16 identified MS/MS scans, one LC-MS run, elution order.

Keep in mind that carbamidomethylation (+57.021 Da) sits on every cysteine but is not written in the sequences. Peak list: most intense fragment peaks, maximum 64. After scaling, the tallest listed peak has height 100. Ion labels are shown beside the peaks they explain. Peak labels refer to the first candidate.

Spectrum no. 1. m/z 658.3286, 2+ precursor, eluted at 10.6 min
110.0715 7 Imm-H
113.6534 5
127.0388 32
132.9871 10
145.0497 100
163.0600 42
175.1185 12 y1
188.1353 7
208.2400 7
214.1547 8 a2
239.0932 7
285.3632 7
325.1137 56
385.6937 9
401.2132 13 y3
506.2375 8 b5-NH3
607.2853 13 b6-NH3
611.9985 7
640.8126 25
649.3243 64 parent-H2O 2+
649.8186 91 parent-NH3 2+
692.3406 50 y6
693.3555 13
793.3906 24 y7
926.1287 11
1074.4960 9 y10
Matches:
1. QLGSHTPGHPER - 90%
Organism: Giardia intestinalis

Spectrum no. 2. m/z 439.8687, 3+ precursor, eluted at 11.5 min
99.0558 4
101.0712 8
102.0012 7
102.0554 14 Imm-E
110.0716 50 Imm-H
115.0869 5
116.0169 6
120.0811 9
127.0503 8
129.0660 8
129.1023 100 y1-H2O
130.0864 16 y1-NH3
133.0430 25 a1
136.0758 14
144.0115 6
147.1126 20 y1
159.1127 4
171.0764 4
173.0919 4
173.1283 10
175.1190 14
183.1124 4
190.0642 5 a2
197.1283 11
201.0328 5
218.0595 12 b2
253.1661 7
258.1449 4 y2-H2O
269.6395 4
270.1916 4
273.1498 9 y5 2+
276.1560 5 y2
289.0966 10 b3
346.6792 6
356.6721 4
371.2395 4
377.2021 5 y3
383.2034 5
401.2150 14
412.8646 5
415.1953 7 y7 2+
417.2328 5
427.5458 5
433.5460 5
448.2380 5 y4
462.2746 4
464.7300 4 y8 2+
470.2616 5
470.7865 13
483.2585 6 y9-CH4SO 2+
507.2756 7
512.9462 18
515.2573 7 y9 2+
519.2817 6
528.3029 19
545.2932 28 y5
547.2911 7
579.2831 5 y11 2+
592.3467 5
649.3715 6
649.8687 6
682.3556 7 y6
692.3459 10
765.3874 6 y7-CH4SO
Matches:
1. CGATVM[Oxidation]HPATEK - 99%
Organism: Giardia intestinalis

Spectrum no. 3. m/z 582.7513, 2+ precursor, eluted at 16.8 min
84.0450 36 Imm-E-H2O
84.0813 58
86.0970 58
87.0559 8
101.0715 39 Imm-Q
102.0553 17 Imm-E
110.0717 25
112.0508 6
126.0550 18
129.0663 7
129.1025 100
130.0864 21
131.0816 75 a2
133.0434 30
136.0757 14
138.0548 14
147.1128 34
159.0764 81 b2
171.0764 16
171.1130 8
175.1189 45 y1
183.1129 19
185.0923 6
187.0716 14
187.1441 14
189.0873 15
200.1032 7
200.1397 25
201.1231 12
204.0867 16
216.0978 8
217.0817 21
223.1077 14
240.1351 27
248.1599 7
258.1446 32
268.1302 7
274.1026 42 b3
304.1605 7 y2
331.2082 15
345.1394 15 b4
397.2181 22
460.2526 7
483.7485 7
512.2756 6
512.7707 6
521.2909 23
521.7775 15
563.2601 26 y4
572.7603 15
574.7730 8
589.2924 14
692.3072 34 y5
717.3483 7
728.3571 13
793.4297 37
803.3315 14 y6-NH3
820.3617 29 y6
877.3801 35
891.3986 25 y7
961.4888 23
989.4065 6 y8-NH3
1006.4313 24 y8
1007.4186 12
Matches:
1. SADAQEQMER - 99%
Organism: Giardia intestinalis

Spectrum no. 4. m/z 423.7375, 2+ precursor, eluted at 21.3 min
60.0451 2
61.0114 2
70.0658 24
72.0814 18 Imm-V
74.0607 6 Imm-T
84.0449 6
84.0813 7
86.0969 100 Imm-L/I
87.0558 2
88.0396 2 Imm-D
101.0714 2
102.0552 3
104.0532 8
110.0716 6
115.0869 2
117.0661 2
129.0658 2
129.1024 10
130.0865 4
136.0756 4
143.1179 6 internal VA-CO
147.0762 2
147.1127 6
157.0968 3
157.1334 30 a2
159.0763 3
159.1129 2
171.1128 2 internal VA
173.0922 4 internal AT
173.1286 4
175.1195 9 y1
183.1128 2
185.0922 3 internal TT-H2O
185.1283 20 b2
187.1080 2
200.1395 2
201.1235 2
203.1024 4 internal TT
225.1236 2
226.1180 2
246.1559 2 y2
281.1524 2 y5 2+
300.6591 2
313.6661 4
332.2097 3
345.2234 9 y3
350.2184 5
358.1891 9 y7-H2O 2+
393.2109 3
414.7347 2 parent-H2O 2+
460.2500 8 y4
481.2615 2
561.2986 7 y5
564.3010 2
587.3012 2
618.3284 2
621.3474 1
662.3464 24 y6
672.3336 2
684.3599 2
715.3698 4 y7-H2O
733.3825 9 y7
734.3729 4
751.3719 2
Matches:
1. LATTDVAR - 99%
Organism: Giardia intestinalis

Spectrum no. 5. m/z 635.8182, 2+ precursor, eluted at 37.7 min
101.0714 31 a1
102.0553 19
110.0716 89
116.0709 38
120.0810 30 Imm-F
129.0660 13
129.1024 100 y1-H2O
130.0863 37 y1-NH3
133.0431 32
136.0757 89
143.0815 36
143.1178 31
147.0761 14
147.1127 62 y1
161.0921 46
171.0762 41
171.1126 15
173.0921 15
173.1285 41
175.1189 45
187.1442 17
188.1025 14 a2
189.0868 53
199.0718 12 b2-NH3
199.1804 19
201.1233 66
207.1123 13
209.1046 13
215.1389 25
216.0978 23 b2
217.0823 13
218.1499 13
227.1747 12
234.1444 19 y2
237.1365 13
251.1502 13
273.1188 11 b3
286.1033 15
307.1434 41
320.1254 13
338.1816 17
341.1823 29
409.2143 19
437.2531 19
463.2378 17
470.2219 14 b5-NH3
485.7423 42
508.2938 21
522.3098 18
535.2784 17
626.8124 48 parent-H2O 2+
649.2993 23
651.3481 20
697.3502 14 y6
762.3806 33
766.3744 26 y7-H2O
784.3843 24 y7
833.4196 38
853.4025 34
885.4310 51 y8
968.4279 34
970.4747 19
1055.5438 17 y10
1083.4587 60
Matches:
1. QSGITSSFTQSK - 99%
Organism: Giardia intestinalis

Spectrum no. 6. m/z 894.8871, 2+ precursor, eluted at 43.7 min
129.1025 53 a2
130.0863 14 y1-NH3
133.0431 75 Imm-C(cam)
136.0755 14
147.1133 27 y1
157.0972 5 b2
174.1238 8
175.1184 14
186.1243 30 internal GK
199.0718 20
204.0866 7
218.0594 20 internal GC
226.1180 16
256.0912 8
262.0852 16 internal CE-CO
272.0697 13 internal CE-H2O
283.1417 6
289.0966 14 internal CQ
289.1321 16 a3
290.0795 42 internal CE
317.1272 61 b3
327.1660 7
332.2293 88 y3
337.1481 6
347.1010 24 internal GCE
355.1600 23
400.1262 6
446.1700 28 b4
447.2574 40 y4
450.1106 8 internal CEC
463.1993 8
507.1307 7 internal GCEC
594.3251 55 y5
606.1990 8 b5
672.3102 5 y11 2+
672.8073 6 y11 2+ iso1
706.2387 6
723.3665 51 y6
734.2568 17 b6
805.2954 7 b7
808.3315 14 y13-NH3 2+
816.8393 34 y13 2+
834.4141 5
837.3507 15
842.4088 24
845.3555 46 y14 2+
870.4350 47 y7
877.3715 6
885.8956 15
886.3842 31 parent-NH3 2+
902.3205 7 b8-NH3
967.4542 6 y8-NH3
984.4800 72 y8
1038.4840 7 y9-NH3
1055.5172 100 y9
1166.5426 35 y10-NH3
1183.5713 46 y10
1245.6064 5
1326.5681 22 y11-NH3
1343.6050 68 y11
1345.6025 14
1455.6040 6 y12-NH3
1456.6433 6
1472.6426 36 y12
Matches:
1. VGCECQANFEFDGKK - 99%
Organism: Giardia intestinalis

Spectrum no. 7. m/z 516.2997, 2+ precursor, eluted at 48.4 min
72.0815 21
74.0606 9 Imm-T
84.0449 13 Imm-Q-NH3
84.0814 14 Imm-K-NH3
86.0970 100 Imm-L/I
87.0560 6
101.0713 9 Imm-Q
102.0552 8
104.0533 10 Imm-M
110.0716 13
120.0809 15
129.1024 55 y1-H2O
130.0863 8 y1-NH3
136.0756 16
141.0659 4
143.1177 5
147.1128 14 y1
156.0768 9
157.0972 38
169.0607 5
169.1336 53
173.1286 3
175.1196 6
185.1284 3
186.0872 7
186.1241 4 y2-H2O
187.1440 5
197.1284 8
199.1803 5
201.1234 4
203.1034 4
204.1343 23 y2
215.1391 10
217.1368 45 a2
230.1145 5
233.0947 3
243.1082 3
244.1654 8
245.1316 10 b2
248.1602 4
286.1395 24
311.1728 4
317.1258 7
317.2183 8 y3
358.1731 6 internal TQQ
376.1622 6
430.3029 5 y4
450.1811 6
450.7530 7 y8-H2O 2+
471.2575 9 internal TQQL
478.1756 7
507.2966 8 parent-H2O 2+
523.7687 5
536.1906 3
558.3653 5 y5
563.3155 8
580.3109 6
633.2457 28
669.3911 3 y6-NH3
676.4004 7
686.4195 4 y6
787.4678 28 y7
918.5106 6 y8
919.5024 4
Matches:
1. LMTQQLIGK - 99%
Organism: Giardia intestinalis

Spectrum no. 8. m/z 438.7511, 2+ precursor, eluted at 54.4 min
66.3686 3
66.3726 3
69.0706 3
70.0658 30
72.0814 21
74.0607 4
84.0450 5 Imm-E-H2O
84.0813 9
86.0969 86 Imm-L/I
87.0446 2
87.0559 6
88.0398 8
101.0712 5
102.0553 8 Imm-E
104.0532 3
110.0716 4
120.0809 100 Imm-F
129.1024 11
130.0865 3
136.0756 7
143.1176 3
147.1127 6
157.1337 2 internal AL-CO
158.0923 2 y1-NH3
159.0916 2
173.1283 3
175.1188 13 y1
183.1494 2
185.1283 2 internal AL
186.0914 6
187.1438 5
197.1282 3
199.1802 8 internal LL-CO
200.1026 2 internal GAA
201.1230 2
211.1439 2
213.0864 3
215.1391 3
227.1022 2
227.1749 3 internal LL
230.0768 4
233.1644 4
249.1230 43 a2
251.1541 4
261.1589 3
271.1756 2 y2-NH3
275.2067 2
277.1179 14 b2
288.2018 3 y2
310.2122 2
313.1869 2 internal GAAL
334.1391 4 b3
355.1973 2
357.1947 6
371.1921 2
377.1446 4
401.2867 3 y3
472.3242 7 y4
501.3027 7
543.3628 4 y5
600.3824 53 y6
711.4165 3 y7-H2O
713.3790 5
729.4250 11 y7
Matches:
1. FEGAALLR - 99%
Organism: Giardia intestinalis

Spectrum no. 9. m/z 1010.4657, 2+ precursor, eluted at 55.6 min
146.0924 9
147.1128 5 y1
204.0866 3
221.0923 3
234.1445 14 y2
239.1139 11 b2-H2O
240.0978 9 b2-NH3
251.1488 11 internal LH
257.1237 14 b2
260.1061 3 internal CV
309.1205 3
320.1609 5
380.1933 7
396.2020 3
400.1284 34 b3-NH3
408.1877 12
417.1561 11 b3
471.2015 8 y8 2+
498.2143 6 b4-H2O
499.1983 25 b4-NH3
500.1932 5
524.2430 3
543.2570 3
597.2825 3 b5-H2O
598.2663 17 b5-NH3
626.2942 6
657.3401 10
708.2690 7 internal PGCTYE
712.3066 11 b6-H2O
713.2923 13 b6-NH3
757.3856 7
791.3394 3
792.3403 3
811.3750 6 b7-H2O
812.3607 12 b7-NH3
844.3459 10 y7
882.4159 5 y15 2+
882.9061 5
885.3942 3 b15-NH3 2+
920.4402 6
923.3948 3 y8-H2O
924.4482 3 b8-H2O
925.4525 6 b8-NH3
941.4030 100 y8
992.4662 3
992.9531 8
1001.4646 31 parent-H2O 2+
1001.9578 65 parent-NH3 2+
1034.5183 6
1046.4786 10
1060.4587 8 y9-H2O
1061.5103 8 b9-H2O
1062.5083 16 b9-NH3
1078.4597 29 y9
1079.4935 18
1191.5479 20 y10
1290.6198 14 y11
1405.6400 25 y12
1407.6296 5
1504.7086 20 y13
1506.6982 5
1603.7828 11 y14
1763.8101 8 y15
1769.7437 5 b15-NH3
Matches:
1. QQCVVDVLHPGCTYESK - 99%
Organism: Giardia intestinalis

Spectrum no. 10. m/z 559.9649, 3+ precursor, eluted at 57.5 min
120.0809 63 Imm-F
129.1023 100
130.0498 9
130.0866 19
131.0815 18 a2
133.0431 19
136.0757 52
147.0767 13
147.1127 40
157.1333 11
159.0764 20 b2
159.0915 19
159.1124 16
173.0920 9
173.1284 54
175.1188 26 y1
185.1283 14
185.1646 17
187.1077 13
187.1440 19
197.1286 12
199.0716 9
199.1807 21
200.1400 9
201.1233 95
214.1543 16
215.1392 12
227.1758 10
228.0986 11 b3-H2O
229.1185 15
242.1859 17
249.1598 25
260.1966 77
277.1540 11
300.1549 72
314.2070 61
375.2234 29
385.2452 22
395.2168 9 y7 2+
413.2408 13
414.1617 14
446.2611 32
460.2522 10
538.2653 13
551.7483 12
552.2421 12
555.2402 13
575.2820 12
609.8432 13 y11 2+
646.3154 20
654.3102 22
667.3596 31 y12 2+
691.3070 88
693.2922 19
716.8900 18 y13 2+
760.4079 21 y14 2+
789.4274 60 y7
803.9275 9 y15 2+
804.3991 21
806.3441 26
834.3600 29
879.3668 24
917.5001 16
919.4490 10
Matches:
1. ASSVDSTLKPEAVFAR - 90%

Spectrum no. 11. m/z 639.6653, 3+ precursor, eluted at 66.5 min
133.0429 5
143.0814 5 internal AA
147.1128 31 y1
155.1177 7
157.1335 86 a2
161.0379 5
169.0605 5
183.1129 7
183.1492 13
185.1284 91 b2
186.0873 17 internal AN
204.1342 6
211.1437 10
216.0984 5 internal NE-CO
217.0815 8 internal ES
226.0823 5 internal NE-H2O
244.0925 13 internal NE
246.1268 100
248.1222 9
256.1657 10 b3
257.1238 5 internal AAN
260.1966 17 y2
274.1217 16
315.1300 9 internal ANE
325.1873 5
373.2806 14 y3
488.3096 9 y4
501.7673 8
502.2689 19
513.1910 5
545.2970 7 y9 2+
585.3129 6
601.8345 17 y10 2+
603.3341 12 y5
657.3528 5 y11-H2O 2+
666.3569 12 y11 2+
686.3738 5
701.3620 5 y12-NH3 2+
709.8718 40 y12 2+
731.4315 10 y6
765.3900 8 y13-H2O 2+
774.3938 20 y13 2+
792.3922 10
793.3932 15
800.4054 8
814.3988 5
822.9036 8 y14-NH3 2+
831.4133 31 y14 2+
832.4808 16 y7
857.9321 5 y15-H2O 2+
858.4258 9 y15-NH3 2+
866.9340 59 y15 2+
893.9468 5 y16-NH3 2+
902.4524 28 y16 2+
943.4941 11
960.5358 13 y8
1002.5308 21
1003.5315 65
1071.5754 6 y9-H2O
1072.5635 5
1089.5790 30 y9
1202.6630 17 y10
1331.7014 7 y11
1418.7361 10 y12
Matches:
1. LAANESEIEQTKDDLLK - 99%
Organism: Giardia intestinalis

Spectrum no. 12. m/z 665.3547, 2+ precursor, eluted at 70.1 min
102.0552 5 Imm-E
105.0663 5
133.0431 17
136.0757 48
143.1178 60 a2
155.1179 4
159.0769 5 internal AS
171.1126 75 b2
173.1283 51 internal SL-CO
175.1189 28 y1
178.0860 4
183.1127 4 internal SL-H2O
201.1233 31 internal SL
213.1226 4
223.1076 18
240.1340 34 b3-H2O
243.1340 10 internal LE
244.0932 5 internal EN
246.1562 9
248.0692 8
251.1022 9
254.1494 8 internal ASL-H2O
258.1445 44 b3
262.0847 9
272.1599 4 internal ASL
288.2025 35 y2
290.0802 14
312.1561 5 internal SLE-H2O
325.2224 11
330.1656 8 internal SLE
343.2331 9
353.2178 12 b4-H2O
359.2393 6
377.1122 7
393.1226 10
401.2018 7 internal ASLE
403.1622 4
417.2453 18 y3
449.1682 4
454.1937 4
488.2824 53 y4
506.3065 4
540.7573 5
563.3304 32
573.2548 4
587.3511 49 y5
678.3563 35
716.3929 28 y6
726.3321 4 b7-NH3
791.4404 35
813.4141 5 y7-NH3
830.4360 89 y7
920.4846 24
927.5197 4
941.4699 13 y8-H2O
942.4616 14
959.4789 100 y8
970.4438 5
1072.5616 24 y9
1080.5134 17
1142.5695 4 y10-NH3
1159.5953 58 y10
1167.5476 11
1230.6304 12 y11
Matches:
1. VASLENEVAELR - 99%
Likely also present: YSCELDGFIAR (2+), giving 246.1562 y2, 251.1022 b2, 359.2393 y3, 506.3065 y4, 563.3304 y5, 678.3563 y6, 791.4404 y7, 920.4846 y8, 1080.5134 y9, 1167.5476 y10

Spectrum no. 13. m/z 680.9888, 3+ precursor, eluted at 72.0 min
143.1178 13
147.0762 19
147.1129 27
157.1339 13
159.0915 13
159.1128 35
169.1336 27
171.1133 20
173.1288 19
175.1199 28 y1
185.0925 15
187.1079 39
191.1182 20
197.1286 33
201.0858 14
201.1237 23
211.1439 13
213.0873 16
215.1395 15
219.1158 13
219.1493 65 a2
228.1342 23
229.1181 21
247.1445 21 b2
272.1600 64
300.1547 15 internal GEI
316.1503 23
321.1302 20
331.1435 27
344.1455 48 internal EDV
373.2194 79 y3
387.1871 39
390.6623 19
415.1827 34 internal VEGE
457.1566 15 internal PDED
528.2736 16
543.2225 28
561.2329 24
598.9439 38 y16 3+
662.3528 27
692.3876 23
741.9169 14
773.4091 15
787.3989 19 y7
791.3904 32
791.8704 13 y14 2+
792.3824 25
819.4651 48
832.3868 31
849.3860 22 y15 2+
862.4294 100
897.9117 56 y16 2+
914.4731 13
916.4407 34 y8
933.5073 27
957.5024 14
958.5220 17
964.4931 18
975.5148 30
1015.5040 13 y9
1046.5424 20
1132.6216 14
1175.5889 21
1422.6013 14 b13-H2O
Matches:
1. VFPDEDVSHVEGEIDPTR - 90%
Organism: Giardia intestinalis

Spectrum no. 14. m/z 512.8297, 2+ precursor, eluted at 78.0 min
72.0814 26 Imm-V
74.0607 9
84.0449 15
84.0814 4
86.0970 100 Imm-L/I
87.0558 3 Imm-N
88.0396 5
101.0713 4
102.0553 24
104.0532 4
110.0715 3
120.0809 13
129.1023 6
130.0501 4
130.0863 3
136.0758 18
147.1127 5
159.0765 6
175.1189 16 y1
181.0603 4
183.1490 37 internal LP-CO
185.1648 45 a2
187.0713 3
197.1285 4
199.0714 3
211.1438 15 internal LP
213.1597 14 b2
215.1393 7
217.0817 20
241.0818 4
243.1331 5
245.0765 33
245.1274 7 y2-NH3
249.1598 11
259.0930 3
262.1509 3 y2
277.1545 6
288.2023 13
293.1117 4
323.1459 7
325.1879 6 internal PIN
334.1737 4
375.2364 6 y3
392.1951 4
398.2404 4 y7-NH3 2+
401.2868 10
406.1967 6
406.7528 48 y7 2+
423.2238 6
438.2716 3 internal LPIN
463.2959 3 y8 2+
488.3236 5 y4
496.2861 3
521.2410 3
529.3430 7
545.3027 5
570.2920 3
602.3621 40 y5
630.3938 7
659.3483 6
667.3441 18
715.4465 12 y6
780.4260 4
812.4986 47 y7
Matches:
1. VLPINLLSR - 99%
Organism: Giardia intestinalis
Likely also present: IYELEEETQILR (3+), giving 277.1545 b2, 288.2023 y2, 401.2868 y3, 406.1967 b3, 529.3430 y4, 630.3938 y5

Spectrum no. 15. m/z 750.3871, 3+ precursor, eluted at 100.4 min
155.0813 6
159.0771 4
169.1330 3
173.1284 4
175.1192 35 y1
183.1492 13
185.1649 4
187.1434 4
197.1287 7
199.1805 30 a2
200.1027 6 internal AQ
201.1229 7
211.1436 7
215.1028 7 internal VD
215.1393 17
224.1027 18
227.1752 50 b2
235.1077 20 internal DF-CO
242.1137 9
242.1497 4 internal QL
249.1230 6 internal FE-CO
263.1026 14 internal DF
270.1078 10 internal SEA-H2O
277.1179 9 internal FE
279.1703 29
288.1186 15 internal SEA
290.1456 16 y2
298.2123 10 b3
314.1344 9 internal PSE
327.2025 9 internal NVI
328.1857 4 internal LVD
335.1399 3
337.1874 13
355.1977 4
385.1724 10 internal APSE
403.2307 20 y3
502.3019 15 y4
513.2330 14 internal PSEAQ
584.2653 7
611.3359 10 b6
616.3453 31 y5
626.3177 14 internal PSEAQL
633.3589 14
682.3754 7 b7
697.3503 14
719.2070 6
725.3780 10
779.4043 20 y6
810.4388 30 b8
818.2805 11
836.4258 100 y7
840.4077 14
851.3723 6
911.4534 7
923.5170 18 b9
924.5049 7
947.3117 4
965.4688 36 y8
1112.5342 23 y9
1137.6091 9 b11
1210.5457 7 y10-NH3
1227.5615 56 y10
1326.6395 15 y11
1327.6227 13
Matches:
1. LLAPSEAQLVDFEGYNVIDR - 99%
Organism: Giardia intestinalis

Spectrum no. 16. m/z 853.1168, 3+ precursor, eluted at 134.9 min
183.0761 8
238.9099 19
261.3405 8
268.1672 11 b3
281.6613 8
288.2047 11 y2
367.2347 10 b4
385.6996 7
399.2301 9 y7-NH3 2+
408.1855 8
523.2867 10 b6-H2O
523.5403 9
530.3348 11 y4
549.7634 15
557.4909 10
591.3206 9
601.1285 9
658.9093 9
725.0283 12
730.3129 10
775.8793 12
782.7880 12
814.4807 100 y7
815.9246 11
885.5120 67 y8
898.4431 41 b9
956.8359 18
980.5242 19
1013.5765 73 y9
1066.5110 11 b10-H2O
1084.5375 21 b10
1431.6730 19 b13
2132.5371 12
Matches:
1. PAVVSSVEEWFEAIQAGQVELIR - 90%

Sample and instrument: The specimen is from Giardia lamblia ATCC 50803. Trophozoites grown to 80% confluence in TYI-S-33, PBS-washed pellets lysed in octyl glucopyranoside/6 M urea, reduced, alkylated, on-filter trypsin digest; label-free 150 min C18 reversed-phase gradient on Q Exactive Plus Orbitrap. Recorded for this sample: material: trophozoite cells; medium: TYI-S-33; strain: WB-C6; genotype: parental, metronidazole sensitive. The protein sample was treated with trypsin for digestion. These are HCD spectra acquired on Q Exactive Plus.